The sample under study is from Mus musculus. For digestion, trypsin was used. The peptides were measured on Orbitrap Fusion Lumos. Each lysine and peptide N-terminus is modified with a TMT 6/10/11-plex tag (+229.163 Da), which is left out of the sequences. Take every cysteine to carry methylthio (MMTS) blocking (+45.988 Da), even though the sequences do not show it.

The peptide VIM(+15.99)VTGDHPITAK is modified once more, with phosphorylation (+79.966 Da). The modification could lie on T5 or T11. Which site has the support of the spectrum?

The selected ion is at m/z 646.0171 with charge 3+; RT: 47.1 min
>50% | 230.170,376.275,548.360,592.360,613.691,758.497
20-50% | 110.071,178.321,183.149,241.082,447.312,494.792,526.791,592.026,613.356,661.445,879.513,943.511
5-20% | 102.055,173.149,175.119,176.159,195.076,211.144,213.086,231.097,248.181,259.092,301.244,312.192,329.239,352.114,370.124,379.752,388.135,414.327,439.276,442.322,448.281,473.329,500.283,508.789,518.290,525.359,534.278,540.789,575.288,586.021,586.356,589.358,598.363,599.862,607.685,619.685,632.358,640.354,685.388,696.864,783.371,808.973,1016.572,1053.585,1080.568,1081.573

Localized to T5: VIM(+15.99)VT(+79.97)GDHPITAK. Evidence: y3 at 548.360, y4 at 661.445 and y5 at 758.497. Fits T5. Does not fit T11.

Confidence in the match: 99%
Interpreted peaks:
* 110.071 = H immonium
* 183.149 = PI-CO internal
* 211.144 = PI internal
* 230.170 = intact tag
* 301.244 = a1
* 312.192 = PIT internal
* 329.239 = b1
* 376.275 = y1
* 379.752 = y5 2+
* 414.327 = a2
* 439.276 = y6-H2O 2+
* 442.322 = b2
* 447.312 = y2
* 448.281 = y6 2+
* 525.359 = b3-CH4SO
* 540.789 = b8-H3PO4 2+
* 548.360 = y3
* 589.358 = b3
* 613.356 = p-H3PO4 3+
* 661.445 = y4
* 758.497 = y5
* 943.511 = b7-H3PO4
* 1080.568 = b8-H3PO4
* 1081.573 = b8-H3PO4 isotope